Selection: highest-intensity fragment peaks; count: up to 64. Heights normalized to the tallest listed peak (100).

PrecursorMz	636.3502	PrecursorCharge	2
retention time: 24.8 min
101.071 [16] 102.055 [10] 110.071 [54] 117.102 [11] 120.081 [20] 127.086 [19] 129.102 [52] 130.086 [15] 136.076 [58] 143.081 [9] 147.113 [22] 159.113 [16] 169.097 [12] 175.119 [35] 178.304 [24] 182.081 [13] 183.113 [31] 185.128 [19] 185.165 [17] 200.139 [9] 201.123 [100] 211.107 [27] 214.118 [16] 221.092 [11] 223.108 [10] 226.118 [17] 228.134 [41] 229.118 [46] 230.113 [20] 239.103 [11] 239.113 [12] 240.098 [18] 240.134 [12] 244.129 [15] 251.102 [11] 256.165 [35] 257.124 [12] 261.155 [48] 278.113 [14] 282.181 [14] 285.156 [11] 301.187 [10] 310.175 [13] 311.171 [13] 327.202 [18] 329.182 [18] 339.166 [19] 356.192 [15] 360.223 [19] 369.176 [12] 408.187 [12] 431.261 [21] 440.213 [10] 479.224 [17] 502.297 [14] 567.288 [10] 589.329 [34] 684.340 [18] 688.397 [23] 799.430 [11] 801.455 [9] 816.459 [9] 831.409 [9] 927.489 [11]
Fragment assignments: y1 (147.113), y2 (261.155), y3 (360.223), y4 (431.261), y5 (502.297), y6 (589.329), y7 (688.397), y8 (816.459), b2 (229.118), y1-H2O (129.102), y1-NH3 (130.086), y2-NH3 (244.129), y8-NH3 (799.430), y9-NH3 (927.489), b2-H2O (211.107), b3-H2O (310.175), a1 (102.055), a2 (201.123), int SAA (230.113), int AVN (285.156), int VVQ (327.202), int VSAA (329.182), int VQQ (356.192), immonium Q (101.071)
ID: EVVQQVSAAVNK, probability 99%
Matched intensity: 45% | Bonds covered: 9 of 11 | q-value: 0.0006 | Residues whose order the peaks leave open: E1-V2, V3-Q4

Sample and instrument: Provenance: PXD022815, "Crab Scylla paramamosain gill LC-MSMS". Derived from Scylla paramamosain. The proteins underwent trypsin digestion. Spectra were acquired by HCD fragmentation; the instrument was Orbitrap Fusion Lumos.